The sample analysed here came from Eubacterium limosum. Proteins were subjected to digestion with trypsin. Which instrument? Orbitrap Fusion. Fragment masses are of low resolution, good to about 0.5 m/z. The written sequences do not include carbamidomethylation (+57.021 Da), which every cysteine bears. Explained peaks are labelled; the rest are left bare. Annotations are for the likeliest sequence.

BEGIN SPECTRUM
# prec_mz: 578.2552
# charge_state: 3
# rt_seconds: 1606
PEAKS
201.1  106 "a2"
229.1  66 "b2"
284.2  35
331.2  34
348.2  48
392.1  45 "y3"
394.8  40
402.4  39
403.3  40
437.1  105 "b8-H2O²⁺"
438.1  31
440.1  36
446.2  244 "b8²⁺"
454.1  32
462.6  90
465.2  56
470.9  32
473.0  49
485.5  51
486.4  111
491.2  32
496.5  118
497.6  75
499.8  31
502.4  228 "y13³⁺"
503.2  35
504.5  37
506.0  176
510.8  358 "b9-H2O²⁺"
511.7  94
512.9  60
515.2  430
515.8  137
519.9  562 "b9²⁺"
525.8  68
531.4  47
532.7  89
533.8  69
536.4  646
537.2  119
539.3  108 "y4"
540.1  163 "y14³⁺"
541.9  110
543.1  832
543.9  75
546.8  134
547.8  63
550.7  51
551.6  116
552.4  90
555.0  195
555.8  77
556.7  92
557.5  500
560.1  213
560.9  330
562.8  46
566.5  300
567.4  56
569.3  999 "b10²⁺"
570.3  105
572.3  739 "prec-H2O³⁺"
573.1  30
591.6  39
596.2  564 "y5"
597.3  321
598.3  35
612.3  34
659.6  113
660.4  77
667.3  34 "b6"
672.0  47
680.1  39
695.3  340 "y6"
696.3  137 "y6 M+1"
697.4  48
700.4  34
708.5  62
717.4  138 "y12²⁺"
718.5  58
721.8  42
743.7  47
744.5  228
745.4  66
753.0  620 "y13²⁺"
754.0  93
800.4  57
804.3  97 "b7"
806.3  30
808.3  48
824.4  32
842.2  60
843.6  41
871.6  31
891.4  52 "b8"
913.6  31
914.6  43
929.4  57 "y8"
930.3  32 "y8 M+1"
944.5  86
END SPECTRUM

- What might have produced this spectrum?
  DLADHDHSFVGFCGR - secure, 99%

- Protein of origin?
  Glycerol-3-phosphate dehydrogenase (B2M23_14285, A0AAC9QVA1), residues 148 to 162 (other genes whose proteins hold it: 1).

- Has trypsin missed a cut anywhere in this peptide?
  Zero missed sites.

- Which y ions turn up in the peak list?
  y3, y4, y5, y6, y8, y12, y13 and y14.

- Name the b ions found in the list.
  b2, b6, b7, b8, b9 and b10.